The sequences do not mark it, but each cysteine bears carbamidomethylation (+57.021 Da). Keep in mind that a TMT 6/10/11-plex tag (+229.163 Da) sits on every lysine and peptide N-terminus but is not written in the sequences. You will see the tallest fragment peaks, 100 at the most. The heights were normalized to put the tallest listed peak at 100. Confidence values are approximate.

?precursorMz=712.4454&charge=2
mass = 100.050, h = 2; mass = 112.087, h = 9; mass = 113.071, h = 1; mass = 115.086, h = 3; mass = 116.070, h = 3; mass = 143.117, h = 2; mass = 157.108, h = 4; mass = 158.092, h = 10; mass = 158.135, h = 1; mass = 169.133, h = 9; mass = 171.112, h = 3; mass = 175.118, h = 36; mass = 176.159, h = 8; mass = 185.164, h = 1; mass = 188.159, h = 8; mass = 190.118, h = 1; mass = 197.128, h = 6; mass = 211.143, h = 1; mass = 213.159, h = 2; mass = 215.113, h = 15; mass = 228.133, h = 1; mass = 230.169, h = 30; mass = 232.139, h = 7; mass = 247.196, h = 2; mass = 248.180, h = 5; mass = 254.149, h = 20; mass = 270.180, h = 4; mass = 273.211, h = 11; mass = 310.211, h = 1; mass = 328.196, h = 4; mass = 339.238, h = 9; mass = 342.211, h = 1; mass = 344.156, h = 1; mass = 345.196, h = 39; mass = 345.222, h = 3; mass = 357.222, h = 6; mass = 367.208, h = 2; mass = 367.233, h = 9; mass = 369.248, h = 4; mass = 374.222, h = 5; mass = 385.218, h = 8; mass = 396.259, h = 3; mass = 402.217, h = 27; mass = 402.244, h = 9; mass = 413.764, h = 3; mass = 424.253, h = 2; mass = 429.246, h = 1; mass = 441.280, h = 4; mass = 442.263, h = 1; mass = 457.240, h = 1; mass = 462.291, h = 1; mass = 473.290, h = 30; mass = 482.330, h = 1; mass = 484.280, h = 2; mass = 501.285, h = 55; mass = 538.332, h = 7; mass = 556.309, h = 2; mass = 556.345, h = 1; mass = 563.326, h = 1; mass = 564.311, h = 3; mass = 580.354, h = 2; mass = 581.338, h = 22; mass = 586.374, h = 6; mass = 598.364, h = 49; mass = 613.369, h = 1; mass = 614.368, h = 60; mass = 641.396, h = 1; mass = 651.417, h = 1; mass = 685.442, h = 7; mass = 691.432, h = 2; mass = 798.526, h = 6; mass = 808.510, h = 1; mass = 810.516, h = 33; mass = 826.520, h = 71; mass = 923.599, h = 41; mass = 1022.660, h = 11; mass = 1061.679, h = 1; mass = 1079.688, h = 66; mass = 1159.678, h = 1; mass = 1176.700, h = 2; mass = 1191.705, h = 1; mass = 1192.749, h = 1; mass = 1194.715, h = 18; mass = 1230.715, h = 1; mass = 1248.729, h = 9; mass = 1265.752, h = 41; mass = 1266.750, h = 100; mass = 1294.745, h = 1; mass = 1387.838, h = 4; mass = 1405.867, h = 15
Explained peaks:
y1 +R 175.118
y2 +G 232.139
y3 +L 345.222
y4 +G 402.244
y6 +PV 598.364
y8 +VI 810.516
y9 +I 923.599
b1 +D 345.196
b2 +G 402.217
b3 +V 501.285
b4 +I 614.368
b6 +VI 826.520
b10 1192.749
y1-H2O 157.108
y1-NH3 158.092
y2-NH3 215.113
y3-NH3 328.196
y4-NH3 385.218
y6-NH3 581.338
b6-H2O 808.510
a2 374.222
a3 473.290
a4 586.374
a6 798.526
int(GL-CO) 143.117
int(PV-CO) 169.133
int(GL) 171.112
int(VI-CO) 185.164
int(PV) 197.128
int(IP) 211.143
int(VI) 213.159
int(GLG) 228.133
int(PVG) 254.149
int(GVI) 270.180
int(VIP) 310.211
int(IPVG) 367.233
int(GVIV) 369.248
int(PVGLG) 424.253
imm. R-NH3 112.087
cleaved tag 230.169
Sequence: DGVIVIPVGLGR
Match confidence: near certain
Mods: only the fixed ones
Chemical formula: C62[13C]4H115N16[15N]O17
Calculated monoisotopic mass: 1422.8761 Da
Mass error: +0.1 ppm
Explained intensity: 63%
Bond coverage: 9 of 11
Species: Nematostella vectensis
Observed mass: 1422.876 Da
Residues whose order the peaks leave open: V5-I6, P7-V8

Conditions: Organism: Nematostella vectensis. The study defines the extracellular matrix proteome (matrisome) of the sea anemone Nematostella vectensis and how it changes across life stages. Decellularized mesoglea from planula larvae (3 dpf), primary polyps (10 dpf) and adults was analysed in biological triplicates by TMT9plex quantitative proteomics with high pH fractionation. Enzyme used for proteolysis: trypsin. Data acquired on Q Exactive.